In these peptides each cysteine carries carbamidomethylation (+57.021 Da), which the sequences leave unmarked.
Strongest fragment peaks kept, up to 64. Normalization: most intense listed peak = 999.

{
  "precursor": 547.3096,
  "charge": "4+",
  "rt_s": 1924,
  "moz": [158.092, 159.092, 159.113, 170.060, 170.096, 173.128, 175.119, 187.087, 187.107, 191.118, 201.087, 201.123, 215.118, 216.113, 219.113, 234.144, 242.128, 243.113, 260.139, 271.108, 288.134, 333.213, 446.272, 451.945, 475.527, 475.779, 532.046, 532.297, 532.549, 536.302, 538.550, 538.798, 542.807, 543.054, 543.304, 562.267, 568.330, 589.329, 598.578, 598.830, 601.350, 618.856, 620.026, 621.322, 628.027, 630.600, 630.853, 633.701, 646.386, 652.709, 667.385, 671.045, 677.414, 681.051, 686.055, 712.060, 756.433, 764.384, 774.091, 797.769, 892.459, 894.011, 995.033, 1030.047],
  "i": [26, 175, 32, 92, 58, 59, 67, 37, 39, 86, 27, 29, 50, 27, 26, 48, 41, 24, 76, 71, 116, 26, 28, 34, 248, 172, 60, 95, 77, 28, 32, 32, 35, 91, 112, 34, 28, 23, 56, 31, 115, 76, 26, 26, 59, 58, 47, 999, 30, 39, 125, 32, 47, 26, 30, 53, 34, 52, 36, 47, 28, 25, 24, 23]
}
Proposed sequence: WTPPRAQITGYRLTVGLTR
How sure: 90%
Chemical formula: C99H160N30O26
Theoretical neutral mass: 2185.2120 Da
Mass error: -1.2 ppm
Matched intensity: 58%
Annotated peaks: 158.092 = y1-17, 159.092 = imm(W), 173.128 = int(TV-28), 175.119 = y1, 201.123 = int(TV), 260.139 = a2, 288.134 = b2, 446.272 = y4, 475.527 = y17^4, 475.779 = y17^4 isotope, 542.807 = parent-18^4, 543.054 = parent-17^4, 543.304 = parent-17^4 isotope, 568.330 = y10^2, 601.350 = y16^3, 618.856 = y11^2, 633.701 = y17^3, 646.386 = y6, 667.385 = y18^3

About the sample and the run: Recorded for this sample: material: plasma. enzyme=trypsin. MS/MS fragmentation: HCD.